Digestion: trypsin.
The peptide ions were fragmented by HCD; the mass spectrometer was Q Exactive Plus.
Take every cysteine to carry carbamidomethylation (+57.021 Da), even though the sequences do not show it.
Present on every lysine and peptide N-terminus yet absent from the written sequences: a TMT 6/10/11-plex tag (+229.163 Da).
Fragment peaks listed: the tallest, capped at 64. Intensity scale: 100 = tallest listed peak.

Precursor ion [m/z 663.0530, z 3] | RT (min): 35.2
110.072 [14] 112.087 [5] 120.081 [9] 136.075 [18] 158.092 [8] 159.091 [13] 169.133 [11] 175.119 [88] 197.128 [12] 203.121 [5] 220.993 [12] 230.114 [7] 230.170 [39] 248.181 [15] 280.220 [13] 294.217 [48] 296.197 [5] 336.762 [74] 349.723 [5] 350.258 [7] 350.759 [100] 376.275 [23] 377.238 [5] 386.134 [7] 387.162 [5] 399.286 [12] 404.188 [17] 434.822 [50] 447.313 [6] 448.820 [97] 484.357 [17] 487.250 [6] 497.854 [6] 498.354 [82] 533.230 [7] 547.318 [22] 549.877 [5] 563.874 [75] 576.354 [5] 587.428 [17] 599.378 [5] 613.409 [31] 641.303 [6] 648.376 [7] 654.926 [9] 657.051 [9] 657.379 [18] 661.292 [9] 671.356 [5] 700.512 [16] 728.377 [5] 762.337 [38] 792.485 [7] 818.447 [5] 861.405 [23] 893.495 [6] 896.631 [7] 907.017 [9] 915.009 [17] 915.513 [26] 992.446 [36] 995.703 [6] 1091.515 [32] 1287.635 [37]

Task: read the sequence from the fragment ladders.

The uncharged mass of the precursor at m/z 663.0530 (3+) is 1986.137 Da.

y ions, from the C-terminus, starting at water plus a proton (19.018):
y1 175.119: +156.101 = R
y3 404.188: +229.069 = a mass that would fit D + N
y4 533.230: +129.042 = E
y5 661.292: +128.062 = Q
y6 762.337: +101.045 = T
y7 861.405: +99.068 = V
y8 992.446: +131.041 = M
y9 1091.515: +99.069 = V
y11 1287.635: +196.120 = a mass that would fit P + V
Interval from the last y ion to the full peptide (MH+): 699.51 = a mass that would fit K(+229.16) + L/I, after taking off the terminal +229.16

b ions, from the N-terminus, starting at a proton (1.007):
b1 587.428: +586.421 = K(+229.16) with the terminal +229.16
b2 700.512: +113.084 = L/I
b4 896.631: +196.119 = a mass that would fit P + V
b5 995.703: +99.072 = V

Together the steps give KL<196.119>VMVTQE<229.069>R, with each open stretch written as its mass. I and L are not distinguished.

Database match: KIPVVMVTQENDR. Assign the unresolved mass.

Gap 196.119 -> PV (196.121)
Gap 229.069 -> ND (229.070)
The peptide's calculated mass is 1986.134 Da.

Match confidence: 99%
Assignments:
ion	m/z
imm(R-NH3)	112.087
y1-NH3	158.092
int(PV-CO)	169.133
y1	175.119
int(PV)	197.128
int(TQ)	230.114
tag ion	230.170
b1 2+	294.217
int(PVV)	296.197
b2 2+	350.759
y3-NH3	387.162
b3 2+	399.286
y3	404.188
b4 2+	448.820
b5 2+	498.354
y4	533.230
b6 2+	563.874
b1	587.428
b7 2+	613.409
b8-H2O 2+	654.926
precursor-H2O 3+	657.051
precursor-NH3 3+	657.379
y5	661.292
b2	700.512
y6	762.337
b10 2+	792.485
y7	861.405
b4	896.631
b12 2+	907.017
y8	992.446
b5	995.703
y9	1091.515
y11	1287.635